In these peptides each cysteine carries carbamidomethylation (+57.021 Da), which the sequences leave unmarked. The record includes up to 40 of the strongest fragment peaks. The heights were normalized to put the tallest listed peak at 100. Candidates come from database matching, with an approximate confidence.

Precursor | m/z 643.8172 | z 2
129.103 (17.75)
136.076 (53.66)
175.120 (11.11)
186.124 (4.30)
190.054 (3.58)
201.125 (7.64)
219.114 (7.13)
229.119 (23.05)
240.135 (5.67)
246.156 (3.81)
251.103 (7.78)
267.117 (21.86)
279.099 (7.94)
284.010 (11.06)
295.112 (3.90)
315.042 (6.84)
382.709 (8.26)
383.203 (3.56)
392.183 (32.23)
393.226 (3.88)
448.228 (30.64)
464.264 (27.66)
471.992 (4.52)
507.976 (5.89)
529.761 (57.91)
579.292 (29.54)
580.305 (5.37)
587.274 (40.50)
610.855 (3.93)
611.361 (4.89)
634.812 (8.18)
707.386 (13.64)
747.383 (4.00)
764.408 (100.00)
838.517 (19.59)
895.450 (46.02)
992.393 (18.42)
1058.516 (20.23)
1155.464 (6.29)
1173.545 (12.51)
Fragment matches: 175.120 = y1 +R, 246.156 = y2 +A, 393.226 = y3 +F, 464.264 = y4 +A, 579.292 = y5 +D, 707.386 = y6 +K, 764.408 = y7 +G, 382.709 = y7++, 895.450 = y8 +M, 448.228 = y8++, 1058.516 = y9 +Y, 529.761 = y9++, 1173.545 = y10 +D, 587.274 = y10++, 229.119 = b2 +ID, 392.183 = b3 +Y, 747.383 = y7-NH3, 201.125 = a2, 634.812 = precursor-H2O++, 186.124 = int. GK, 219.114 = int. AF, 251.103 = int. DY-CO, 267.117 = int. YM-CO, 279.099 = int. DY, 295.112 = int. YM, 136.076 = Y immonium
Candidates, best first: {"IDYMGKDAFAR": 0.99}
Formula: C57H87N15O17S
Matched intensity: 83%
Cleavages seen: 10 of 10
Protein: Glycogenin-2 (GYG2, O15488)
Species: Homo sapiens
Observed mass: 1285.620 Da

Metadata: Species of origin: Homo sapiens. Protein digestion was performed with trypsin. Fragmented using HCD.